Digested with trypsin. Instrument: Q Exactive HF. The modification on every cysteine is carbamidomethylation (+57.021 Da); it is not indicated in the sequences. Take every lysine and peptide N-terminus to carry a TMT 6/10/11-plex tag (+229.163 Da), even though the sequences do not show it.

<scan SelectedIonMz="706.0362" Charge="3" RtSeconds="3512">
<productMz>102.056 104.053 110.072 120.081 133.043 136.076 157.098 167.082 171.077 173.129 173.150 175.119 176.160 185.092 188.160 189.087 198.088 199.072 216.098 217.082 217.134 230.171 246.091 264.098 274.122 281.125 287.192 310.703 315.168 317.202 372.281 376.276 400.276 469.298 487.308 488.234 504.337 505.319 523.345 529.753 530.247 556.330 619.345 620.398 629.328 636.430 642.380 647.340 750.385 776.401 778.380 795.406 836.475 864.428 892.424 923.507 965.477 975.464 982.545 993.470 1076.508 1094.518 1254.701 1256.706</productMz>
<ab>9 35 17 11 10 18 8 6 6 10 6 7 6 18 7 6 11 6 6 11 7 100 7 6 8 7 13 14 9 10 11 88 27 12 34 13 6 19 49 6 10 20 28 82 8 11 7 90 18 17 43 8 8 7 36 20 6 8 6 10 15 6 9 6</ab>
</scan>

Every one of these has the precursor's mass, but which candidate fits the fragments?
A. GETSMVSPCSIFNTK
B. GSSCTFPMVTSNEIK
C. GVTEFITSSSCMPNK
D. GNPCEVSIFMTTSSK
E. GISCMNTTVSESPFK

E. In terms of matched b and y ions, the counts are 2 for A, 2 for B, 4 for C, 2 for D and 14 for E.

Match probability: 99%
Fragment assignments:
* 102.056 = imm. E
* 104.053 = imm. M
* 120.081 = imm. F
* 133.043 = imm. C(cam)
* 157.098 = internal-SP-CO
* 167.082 = internal-SP-H2O
* 185.092 = internal-SP
* 189.087 = internal-SE-CO
* 198.088 = internal-NT-H2O
* 199.072 = internal-SE-H2O
* 216.098 = internal-NT
* 217.082 = internal-SE
* 230.171 = whole tag
* 246.091 = internal-MN
* 287.192 = b1
* 310.703 = y3^2+
* 372.281 = a2
* 376.276 = y1
* 400.276 = b2
* 469.298 = b3-H2O
* 487.308 = b3
* 523.345 = y2
* 619.345 = a4
* 620.398 = y3
* 629.328 = b4-H2O
* 647.340 = b4
* 750.385 = a5
* 778.380 = b5
* 836.475 = y5
* 864.428 = a6
* 892.424 = b6
* 923.507 = y6
* 965.477 = a7
* 975.464 = b7-H2O
* 993.470 = b7
* 1076.508 = b8-H2O
* 1094.518 = b8